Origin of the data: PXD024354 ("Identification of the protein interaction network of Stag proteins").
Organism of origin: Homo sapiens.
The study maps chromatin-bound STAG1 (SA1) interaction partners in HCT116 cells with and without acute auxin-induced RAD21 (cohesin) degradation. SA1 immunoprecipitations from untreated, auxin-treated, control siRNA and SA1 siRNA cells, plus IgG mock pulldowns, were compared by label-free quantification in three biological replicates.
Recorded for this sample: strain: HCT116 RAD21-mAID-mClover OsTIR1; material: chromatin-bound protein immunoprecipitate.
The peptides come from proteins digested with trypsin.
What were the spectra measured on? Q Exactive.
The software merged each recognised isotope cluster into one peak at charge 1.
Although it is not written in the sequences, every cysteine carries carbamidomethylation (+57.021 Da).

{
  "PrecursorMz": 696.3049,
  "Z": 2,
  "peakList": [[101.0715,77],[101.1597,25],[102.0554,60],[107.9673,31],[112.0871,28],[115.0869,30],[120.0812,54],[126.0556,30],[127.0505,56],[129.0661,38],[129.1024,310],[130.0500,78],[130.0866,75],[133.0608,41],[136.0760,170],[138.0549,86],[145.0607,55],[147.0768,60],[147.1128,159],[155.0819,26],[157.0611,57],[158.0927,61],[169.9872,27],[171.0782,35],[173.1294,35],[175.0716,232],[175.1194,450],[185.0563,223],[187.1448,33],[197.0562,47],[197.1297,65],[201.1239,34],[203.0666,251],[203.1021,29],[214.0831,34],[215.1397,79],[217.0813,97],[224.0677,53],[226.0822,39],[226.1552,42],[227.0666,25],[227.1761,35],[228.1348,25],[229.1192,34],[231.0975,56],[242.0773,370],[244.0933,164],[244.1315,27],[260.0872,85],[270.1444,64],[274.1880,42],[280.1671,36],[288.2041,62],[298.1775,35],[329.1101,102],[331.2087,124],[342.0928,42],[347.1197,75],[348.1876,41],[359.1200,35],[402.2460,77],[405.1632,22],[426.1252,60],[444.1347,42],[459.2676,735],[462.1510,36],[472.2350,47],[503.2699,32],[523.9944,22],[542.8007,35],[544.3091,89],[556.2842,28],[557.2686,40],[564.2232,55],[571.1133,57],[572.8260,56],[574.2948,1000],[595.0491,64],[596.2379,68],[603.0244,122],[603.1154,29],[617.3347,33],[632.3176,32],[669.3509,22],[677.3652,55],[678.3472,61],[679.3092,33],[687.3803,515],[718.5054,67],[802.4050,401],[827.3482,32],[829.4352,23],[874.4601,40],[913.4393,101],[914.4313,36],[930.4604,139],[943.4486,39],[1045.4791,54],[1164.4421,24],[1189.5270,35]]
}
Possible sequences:
1. DSGSDQDLDGAGVR | 99%
Mods: none
Calculated mass: 1390.5961 Da
Backbone bonds with an ion: 12 of 13
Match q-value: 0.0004
Protein: Zinc finger CCCH domain-containing protein 18 (ZC3H18, Q86VM9)
Position in protein: 31-44
Protein's organism: Homo sapiens
Observed mass: 1390.595 Da
Order not shown by the fragments: D1-S2
Labelled peaks: 175.1194 [y1], 274.1880 [y2], 331.2087 [y3], 402.2460 [y4], 459.2676 [y5], 574.2948 [y6], 687.3803 [y7], 802.4050 [y8], 930.4604 [y9], 1045.4791 [y10], 203.0666 [b2], 260.0872 [b3], 347.1197 [b4], 462.1510 [b5], 158.0927 [y1-NH3], 556.2842 [y6-H2O], 557.2686 [y6-NH3], 913.4393 [y9-NH3], 185.0563 [b2-H2O], 242.0773 [b3-H2O], 329.1101 [b4-H2O], 444.1347 [b5-H2O], 175.0716 [a2], 127.0505 [internal SG-H2O], 129.0661 [internal GA], 145.0607 [internal SG], 201.1239 [internal DL-CO], 228.1348 [internal AGV], 229.1192 [internal DL], 244.0933 [internal DQ], 359.1200 [internal DQD], 101.0715 [Imm-Q], 112.0871 [Imm-R-NH3]